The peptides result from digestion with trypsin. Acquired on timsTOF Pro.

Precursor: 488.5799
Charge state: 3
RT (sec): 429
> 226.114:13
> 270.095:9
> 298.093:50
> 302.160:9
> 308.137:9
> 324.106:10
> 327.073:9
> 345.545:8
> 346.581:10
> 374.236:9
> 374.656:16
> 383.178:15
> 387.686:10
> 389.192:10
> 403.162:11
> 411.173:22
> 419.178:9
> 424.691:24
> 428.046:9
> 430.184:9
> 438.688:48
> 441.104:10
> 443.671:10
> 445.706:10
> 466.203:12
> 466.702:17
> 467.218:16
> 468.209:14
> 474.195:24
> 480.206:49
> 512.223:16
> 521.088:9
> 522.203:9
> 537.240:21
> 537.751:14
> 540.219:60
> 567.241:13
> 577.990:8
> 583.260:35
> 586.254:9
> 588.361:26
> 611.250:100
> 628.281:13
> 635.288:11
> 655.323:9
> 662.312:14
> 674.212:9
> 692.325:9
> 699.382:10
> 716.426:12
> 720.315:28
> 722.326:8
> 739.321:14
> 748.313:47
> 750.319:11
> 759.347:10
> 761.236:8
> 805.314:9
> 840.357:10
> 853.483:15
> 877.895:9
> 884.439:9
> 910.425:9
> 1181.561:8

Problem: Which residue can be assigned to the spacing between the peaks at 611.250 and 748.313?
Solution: The difference is 137.063, which corresponds to histidine (H), residue mass 137.059.

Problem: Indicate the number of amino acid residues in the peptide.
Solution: It has 12 residues.

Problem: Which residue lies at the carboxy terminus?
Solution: K (lysine).

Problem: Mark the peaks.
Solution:
a2 270.095
b2 298.093
y3 374.236
b6²⁺ 374.656
a3 383.178
int C(+57.02)LE 403.162
b3 411.173
b7-NH3²⁺ 430.184
b7²⁺ 438.688
int EAHQ 466.203
int C(+57.02)LEA 474.195
b8-H2O²⁺ 480.206
a4 512.223
b4-H2O 522.203
b9-NH3²⁺ 537.240
b4 540.219
a5 583.260
y5 588.361
b5 611.250
y11-NH3²⁺ 655.323
y6 716.426
a6 720.315
b6 748.313
y7 853.483

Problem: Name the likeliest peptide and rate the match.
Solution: {"HC(+57.02)LEAHQTLLNK": "99%"}

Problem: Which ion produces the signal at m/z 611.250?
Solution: The peak at m/z 611.250 is assigned to b5, which represents the first 5 residues (HCLEA), charge 1+.

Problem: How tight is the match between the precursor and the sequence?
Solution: m/z (calc) = 488.5856; error = -11.7 ppm.

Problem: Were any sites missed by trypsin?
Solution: No missed sites.